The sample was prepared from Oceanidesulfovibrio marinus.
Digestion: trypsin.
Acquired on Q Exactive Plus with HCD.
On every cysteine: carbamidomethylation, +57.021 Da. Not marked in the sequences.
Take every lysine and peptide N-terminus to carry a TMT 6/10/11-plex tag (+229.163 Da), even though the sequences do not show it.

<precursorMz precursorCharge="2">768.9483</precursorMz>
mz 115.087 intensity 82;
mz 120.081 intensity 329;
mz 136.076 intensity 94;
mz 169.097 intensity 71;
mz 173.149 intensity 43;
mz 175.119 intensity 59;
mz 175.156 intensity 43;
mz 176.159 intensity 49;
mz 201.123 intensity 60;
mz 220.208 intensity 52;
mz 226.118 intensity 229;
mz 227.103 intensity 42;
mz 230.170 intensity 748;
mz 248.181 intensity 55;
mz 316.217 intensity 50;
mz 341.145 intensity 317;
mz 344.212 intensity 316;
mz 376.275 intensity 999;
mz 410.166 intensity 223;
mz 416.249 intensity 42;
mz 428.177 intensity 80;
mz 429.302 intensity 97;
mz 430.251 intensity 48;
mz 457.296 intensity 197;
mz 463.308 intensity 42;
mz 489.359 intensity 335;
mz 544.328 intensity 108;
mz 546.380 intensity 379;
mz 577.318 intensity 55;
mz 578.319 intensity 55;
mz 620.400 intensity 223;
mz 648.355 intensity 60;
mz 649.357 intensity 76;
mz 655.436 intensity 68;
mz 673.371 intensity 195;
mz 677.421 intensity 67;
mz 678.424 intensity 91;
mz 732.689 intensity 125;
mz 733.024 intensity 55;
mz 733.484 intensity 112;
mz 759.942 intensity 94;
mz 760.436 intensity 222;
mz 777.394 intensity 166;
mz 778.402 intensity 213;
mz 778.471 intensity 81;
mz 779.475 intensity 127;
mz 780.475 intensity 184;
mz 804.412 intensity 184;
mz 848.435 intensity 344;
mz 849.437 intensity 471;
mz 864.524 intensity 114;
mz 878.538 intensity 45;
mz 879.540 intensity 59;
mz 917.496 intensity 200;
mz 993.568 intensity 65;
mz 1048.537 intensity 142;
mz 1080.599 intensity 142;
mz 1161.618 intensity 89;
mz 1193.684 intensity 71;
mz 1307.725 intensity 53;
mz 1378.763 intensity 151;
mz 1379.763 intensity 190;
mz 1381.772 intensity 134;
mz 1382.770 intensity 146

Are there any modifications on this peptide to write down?
No, none to report.

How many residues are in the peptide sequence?
It has 9 residues.

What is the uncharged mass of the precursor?
Computed: 1535.882 Da. Method: (m/z − 1.00728) × 2.

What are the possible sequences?
NLSEMIMLK
Confidence: 0.99
Next best: none in contention

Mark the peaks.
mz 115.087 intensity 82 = ?;
mz 120.081 intensity 329 = ?;
mz 136.076 intensity 94 = ?;
mz 169.097 intensity 71 = ?;
mz 173.149 intensity 43 = ?;
mz 175.119 intensity 59 = ?;
mz 175.156 intensity 43 = ?;
mz 176.159 intensity 49 = ?;
mz 201.123 intensity 60 = ?;
mz 220.208 intensity 52 = ?;
mz 226.118 intensity 229 = ?;
mz 227.103 intensity 42 = ?;
mz 230.170 intensity 748 = whole tag;
mz 248.181 intensity 55 = ?;
mz 316.217 intensity 50 = a1;
mz 341.145 intensity 317 = ?;
mz 344.212 intensity 316 = b1;
mz 376.275 intensity 999 = y1;
mz 410.166 intensity 223 = ?;
mz 416.249 intensity 42 = ?;
mz 428.177 intensity 80 = ?;
mz 429.302 intensity 97 = a2;
mz 430.251 intensity 48 = ?;
mz 457.296 intensity 197 = b2;
mz 463.308 intensity 42 = ?;
mz 489.359 intensity 335 = y2;
mz 544.328 intensity 108 = b3;
mz 546.380 intensity 379 = ?;
mz 577.318 intensity 55 = ?;
mz 578.319 intensity 55 = ?;
mz 620.400 intensity 223 = y3;
mz 648.355 intensity 60 = ?;
mz 649.357 intensity 76 = ?;
mz 655.436 intensity 68 = ?;
mz 673.371 intensity 195 = b4;
mz 677.421 intensity 67 = ?;
mz 678.424 intensity 91 = ?;
mz 732.689 intensity 125 = ?;
mz 733.024 intensity 55 = ?;
mz 733.484 intensity 112 = y4;
mz 759.942 intensity 94 = precursor-18^2;
mz 760.436 intensity 222 = precursor-17^2;
mz 777.394 intensity 166 = ?;
mz 778.402 intensity 213 = ?;
mz 778.471 intensity 81 = ?;
mz 779.475 intensity 127 = ?;
mz 780.475 intensity 184 = ?;
mz 804.412 intensity 184 = b5;
mz 848.435 intensity 344 = ?;
mz 849.437 intensity 471 = ?;
mz 864.524 intensity 114 = y5;
mz 878.538 intensity 45 = ?;
mz 879.540 intensity 59 = ?;
mz 917.496 intensity 200 = b6;
mz 993.568 intensity 65 = y6;
mz 1048.537 intensity 142 = b7;
mz 1080.599 intensity 142 = y7;
mz 1161.618 intensity 89 = b8;
mz 1193.684 intensity 71 = y8;
mz 1307.725 intensity 53 = ?;
mz 1378.763 intensity 151 = ?;
mz 1379.763 intensity 190 = ?;
mz 1381.772 intensity 134 = ?;
mz 1382.770 intensity 146 = ?

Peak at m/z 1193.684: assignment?
mz=1193.684; ion=y8; description=the last 8 residues (LSEMIMLK), charge 1+

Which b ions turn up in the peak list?
b1, b2, b3, b4, b5, b6, b7 and b8.